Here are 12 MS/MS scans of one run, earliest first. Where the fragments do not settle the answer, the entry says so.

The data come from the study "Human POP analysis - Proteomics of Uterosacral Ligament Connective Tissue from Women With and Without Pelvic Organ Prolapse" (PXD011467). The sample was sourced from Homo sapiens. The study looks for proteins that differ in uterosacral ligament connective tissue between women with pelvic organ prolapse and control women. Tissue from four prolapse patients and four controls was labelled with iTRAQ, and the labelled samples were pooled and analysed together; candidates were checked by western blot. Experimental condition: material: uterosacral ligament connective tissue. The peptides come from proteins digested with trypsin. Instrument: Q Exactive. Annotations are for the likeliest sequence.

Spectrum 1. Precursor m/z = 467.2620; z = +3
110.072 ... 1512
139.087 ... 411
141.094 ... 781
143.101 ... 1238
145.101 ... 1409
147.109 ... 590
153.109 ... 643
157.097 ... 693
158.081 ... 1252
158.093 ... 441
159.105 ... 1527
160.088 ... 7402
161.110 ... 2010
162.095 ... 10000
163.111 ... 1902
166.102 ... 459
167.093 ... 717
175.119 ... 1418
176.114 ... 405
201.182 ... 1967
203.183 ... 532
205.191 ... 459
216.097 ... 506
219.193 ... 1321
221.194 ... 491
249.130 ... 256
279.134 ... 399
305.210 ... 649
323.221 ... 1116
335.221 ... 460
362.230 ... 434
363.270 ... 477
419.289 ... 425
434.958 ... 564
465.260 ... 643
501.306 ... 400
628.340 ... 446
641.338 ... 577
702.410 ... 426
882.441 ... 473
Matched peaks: 158.093 y1-NH3, 175.119 y1, 305.210 intact tag, 362.230 b1, 465.260 b7++, 501.306 b2-NH3, 641.338 y7, 882.441 y10
Peptide call: (+304.21)-GRP(+15.99)GAP(+15.99)GPAGAR, 40%

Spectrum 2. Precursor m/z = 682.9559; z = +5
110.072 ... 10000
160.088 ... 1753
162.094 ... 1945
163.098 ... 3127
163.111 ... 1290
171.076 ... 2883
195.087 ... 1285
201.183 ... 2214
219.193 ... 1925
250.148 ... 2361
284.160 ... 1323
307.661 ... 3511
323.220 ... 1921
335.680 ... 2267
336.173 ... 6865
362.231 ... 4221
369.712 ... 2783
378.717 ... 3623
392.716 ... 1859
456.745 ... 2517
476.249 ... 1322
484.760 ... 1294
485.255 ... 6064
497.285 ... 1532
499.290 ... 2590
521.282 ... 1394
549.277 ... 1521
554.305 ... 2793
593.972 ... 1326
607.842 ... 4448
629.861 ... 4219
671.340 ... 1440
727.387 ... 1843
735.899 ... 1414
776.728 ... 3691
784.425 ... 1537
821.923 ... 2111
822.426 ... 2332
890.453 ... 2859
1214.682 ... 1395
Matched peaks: 485.255 y9++, 554.305 y6
Peptide call: (+304.21)-VELMPLPPWQPVGEN(+0.98)FTLSC(+57.02)RVPGAGPR with an M+1 precursor, 35% or (+304.21)-VELMPLPPWQPVGENFTLSC(+57.02)RVPGAGPR with an M+2 precursor, 15% or (+304.21)-VELMPLPPWQ(+0.98)PVGENFTLSC(+57.02)RVPGAGPR with an M+1 precursor, 10%

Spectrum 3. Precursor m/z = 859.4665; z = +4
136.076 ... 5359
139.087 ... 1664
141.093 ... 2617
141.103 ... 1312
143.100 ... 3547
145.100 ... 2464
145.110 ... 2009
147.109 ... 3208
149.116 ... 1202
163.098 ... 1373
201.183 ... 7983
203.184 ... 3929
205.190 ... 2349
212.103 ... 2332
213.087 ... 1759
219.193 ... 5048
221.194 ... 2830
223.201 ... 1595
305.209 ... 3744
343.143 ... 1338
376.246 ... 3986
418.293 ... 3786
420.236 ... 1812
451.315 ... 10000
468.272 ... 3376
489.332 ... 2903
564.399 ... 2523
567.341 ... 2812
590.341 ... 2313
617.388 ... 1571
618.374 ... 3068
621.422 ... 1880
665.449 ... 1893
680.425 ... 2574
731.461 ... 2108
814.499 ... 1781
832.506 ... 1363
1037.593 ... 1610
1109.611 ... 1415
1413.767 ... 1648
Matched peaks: 136.076 immonium Y, 343.143 internal PNM, 376.246 b1, 451.315 y1, 489.332 b2, 564.399 y2, 617.388 internal SK(+304.21)P, 618.374 b3, 665.449 y3, 731.461 b4, 814.499 b5-H2O, 832.506 b5, 1109.611 b7
Peptide call: (+304.21)-AIQ(+0.98)LTYNPDESSK(+304.21)PNMIDAATLK(+304.21) with an M+1 precursor, 65%

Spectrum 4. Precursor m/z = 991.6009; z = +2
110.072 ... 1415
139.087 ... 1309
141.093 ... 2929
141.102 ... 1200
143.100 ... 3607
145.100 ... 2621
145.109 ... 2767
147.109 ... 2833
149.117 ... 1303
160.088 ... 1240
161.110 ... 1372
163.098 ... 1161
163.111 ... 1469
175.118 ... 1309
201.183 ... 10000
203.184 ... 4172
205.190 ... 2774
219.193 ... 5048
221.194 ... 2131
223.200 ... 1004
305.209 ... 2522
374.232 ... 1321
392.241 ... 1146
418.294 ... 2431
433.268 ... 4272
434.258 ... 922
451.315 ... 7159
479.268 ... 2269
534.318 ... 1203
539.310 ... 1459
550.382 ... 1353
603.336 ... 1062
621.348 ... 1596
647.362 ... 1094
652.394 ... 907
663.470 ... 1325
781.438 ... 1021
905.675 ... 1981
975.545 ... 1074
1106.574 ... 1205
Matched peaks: 305.209 intact tag, 433.268 b1, 451.315 y1, 534.318 b2, 550.382 y2, 603.336 b3-H2O, 621.348 b3, 663.470 y3, 975.545 b7, 1106.574 b8
Peptide call: (+304.21)-QTSPVSAMLVLVK(+304.21) with an M+1 precursor, 99%
Mods: an iTRAQ 8-plex tag on the N-terminus and an iTRAQ 8-plex tag on K13
Chemical formula: C75[13C]14H157N21[15N]2O24S
Explained intensity: 26%
Protein: EGF-containing fibulin-like extracellular matrix protein 1 (EFEMP1, Q12805)
Protein's organism: Homo sapiens
Residues whose order the peaks leave open: P4-A7, L9-V10

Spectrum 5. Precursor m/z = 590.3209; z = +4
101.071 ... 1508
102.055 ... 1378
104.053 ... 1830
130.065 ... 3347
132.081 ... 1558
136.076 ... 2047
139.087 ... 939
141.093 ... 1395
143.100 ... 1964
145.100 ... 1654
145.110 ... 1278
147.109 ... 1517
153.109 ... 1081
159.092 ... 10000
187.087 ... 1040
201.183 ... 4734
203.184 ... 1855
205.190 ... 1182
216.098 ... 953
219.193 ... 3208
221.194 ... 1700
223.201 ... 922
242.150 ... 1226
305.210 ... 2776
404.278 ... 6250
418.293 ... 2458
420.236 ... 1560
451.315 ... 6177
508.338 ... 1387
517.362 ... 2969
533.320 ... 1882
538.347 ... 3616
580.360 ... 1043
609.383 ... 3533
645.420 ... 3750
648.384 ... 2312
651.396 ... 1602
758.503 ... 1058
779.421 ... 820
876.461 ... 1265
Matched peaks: 101.071 immonium Q, 102.055 immonium E, 159.092 immonium W, 242.150 internal LQ, 305.210 intact tag, 404.278 b1, 451.315 y1, 517.362 b2, 538.347 y2, 609.383 y3, 645.420 b3, 758.503 b4
Peptide call: (+304.21)-VLQLTSWDEDAWASK(+304.21) with an M+1 precursor, 99%
Mods: an iTRAQ 8-plex tag on the N-terminus and an iTRAQ 8-plex tag on K15
Chemical formula: C93[13C]14H165N25[15N]2O32
Explained intensity: 48%
Protein: Vinculin (VCL, P18206)
Protein's organism: Homo sapiens
Residues whose order the peaks leave open: T5-W12

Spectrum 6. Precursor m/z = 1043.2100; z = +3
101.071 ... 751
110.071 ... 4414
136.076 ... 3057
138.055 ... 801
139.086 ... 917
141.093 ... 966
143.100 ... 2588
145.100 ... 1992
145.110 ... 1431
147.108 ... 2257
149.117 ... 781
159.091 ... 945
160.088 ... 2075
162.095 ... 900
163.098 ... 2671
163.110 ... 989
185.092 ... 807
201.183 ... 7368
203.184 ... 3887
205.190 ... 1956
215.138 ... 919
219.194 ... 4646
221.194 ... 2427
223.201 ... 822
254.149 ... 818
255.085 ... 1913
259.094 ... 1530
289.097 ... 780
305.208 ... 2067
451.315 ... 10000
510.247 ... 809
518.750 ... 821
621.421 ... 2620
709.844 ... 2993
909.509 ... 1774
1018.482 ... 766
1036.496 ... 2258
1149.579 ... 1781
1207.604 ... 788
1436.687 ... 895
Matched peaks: 101.071 immonium Q, 159.091 immonium W, 451.315 y1, 621.421 y3, 909.509 y5, 1018.482 b6-H2O, 1036.496 b6, 1149.579 b7, 1436.687 b10
Peptide call: (+304.21)-WNTDNTLGTEIAIEDQIC(+57.02)QGLK(+304.21), 90%
Mods: an iTRAQ 8-plex tag on the N-terminus, carbamidomethylation on C18 and an iTRAQ 8-plex tag on K22
Chemical formula: C121[13C]14H219N35[15N]2O45S
Mass error: -1.1 ppm
Explained intensity: 26%
Protein: Non-selective voltage-gated ion channel VDAC2 (VDAC2, P45880)
Protein's organism: Homo sapiens
Residues whose order the peaks leave open: W1-T6, G8-E10, I11-I17, C18-Q19, G20-L21

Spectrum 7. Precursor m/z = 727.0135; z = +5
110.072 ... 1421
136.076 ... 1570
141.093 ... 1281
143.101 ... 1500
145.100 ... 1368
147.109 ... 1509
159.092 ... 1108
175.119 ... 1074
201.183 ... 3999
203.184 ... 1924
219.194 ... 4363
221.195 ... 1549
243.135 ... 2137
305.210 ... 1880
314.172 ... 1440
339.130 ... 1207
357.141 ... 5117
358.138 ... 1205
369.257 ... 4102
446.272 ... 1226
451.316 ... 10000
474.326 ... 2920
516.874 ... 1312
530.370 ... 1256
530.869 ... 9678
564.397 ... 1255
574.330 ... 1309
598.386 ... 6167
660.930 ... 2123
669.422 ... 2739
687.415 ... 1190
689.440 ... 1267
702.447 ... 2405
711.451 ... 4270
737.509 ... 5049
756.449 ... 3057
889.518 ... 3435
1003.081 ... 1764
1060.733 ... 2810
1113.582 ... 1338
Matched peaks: 136.076 immonium Y, 243.135 internal IE, 305.210 intact tag, 314.172 internal IEA, 357.141 internal PGSD, 369.257 b1++, 451.316 y1, 474.326 b3++, 530.869 b4++, 598.386 y2, 660.930 b6++, 669.422 y3, 702.447 b7-H2O++, 711.451 b7++, 737.509 b1, 756.449 y4, 889.518 b11++, 1003.081 b14++, 1060.733 b4, 1113.582 y8
Peptide call: (+304.21)-K(+304.21)PLLPYTPGSDVAGVIEAVGDNASAFK(+304.21) with an M+2 precursor, 90%
Mods: an iTRAQ 8-plex tag on the N-terminus, an iTRAQ 8-plex tag on K1 and an iTRAQ 8-plex tag on K27
Chemical formula: C144[13C]21H266N39[15N]3O48
Explained intensity: 70%
Protein: Quinone oxidoreductase (CRYZ, Q08257)
Protein's organism: Homo sapiens
Residues whose order the peaks leave open: P2-L3, P5-Y6, P8-D11, V12-G14, V15-V19, G20-A23

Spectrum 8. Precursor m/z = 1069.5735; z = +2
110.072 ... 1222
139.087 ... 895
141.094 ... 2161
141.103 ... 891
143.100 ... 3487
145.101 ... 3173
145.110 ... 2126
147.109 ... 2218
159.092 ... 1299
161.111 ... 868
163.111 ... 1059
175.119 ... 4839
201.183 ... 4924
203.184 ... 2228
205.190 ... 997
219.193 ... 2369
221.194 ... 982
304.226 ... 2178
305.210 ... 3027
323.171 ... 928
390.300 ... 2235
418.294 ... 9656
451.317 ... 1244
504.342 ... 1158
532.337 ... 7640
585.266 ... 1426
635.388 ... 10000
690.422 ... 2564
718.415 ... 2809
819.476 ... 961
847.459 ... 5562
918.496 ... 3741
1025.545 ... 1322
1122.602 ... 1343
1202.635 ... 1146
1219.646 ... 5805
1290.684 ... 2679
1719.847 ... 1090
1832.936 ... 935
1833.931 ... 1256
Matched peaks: 159.092 immonium W, 175.119 y1, 323.171 internal APPG, 390.300 a1, 418.294 b1, 504.342 a2, 532.337 b2, 585.266 internal PPGAFD, 635.388 y5, 690.422 a3, 718.415 b3, 847.459 b4, 918.496 b5, 1025.545 y9, 1122.602 y10, 1202.635 y11-NH3, 1219.646 y11, 1290.684 y12, 1719.847 y15, 1832.936 b14-NH3, 1833.931 b14-NH3 isotope
Peptide call: (+304.21)-LNWEAPPGAFDSFLLR with an M+1 precursor, 99%
Mods: an iTRAQ 8-plex tag on the N-terminus
Chemical formula: C94[13C]7H149N24[15N]O26
Explained intensity: 65%
Residues whose order the peaks leave open: G8-D11, S12-L15

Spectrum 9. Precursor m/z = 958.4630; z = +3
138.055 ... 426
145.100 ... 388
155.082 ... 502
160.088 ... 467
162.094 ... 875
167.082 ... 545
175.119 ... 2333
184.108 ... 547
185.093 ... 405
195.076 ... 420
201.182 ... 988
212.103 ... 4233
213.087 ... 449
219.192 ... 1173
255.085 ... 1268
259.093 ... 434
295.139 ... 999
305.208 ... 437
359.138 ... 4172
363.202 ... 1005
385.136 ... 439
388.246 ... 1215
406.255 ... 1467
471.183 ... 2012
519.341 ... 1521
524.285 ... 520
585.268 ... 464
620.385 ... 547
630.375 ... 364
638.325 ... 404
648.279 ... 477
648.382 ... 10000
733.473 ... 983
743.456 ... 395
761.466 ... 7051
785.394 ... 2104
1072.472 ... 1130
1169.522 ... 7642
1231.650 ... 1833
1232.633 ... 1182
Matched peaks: 155.082 internal PG, 175.119 y1, 184.108 internal PN-CO, 185.093 internal DP-CO, 212.103 internal PN, 213.087 internal DP, 359.138 internal PNM(+15.99), 385.136 internal PDGD, 406.255 b1, 471.183 internal PGNSD, 519.341 b2, 524.285 y4, 585.268 y10++, 620.385 a3, 630.375 b3-H2O, 638.325 y5, 648.382 b3, 733.473 a4, 743.456 b4-H2O, 761.466 b4, 785.394 y6, 1072.472 y9, 1169.522 y10, 1231.650 b9
Peptide call: (+304.21)-TLEIPGNSDPNM(+15.99)IPDGDFNSYVR with an M+2 precursor, 60% or (+304.21)-TLEIPGNSDP(+15.99)NMIPDGDFNSYVR with an M+2 precursor, 25% or (+304.21)-TLEIP(+15.99)GNSDPNMIPDGDFNSYVR with an M+2 precursor, 10%

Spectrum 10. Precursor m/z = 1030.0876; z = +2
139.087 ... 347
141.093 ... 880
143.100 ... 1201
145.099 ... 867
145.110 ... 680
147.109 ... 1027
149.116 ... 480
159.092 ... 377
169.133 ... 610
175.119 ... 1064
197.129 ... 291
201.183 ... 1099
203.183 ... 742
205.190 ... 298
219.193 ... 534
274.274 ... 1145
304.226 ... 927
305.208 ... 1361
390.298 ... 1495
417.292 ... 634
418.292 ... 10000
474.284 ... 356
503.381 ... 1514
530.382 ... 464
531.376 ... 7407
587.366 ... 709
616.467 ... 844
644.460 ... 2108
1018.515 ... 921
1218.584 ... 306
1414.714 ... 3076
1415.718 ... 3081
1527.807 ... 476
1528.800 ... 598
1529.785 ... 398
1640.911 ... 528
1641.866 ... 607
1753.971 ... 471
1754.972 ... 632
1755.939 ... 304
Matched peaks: 159.092 immonium W, 169.133 internal PV-CO, 175.119 y1, 197.129 internal PV, 390.298 a1, 418.292 b1, 474.284 y3, 503.381 a2, 531.376 b2, 587.366 y4, 616.467 a3, 644.460 b3, 1018.515 y8, 1218.584 y10, 1414.714 y12, 1415.718 y12 isotope, 1527.807 y13, 1528.800 y13 isotope, 1640.911 y14, 1753.971 b13-NH3, 1754.972 b13-NH3 isotope
Peptide call: (+304.21)-LLIPVAEGMNEIWLR with an M+1 precursor, 99%
Mods: an iTRAQ 8-plex tag on the N-terminus
Chemical formula: C88[13C]7H156N23[15N]O24S
Explained intensity: 72%
Protein: Fermitin family homolog 2 (FERMT2, Q96AC1)
Protein's organism: Homo sapiens
Residues whose order the peaks leave open: P4-V5, A6-E7, G8-E11, W13-L14

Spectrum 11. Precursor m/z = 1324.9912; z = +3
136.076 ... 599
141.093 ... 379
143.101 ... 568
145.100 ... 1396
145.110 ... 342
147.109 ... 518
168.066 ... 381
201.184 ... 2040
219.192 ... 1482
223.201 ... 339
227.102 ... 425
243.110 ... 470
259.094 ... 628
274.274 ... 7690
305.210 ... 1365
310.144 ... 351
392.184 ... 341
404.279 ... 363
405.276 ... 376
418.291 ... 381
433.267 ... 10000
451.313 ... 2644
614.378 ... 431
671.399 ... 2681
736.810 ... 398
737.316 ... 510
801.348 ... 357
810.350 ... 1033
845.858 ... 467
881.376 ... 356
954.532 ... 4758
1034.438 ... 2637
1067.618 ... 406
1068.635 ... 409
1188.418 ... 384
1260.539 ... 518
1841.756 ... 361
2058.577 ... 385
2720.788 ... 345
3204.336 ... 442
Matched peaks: 136.076 immonium Y, 227.102 internal PE, 305.210 intact tag, 405.276 a1, 433.267 b1, 451.313 y1, 614.378 y2, 671.399 y3, 954.532 y5, 1034.438 b6, 1067.618 y6, 1260.539 b8
Peptide call: (+304.21)-QPNC(+57.02)DDPETEEAALVAIDYINQNLPWGYK(+304.21) with an M+1 precursor, 80%

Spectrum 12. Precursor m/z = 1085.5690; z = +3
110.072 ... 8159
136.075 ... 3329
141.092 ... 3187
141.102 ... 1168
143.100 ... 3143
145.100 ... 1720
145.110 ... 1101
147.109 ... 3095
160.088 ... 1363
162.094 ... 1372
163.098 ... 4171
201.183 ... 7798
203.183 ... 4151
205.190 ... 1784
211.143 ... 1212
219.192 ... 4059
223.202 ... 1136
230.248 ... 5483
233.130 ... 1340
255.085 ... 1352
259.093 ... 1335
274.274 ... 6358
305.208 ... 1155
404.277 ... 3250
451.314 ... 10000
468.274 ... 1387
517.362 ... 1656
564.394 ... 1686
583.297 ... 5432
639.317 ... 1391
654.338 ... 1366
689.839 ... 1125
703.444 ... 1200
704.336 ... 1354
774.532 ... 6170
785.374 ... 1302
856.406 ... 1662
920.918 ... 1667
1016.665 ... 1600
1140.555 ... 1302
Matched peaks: 110.072 immonium H, 136.075 immonium Y, 211.143 internal PL, 305.208 intact tag, 451.314 y1, 468.274 b1, 564.394 y2, 583.297 b2, 639.317 b9++, 654.338 b3, 774.532 y4, 785.374 b4, 856.406 b5, 920.918 b14++, 1016.665 y6, 1140.555 b8
Peptide call: (+304.21)-YDAMALGNHEFDN(+0.98)GVEGLIEPLLK(+304.21), 50% or (+304.21)-YDAMALGNHEFDNGVEGLIEPLLK(+304.21) with an M+1 precursor, 40%
Protein: 5'-nucleotidase (NT5E, P21589)
Protein's organism: Homo sapiens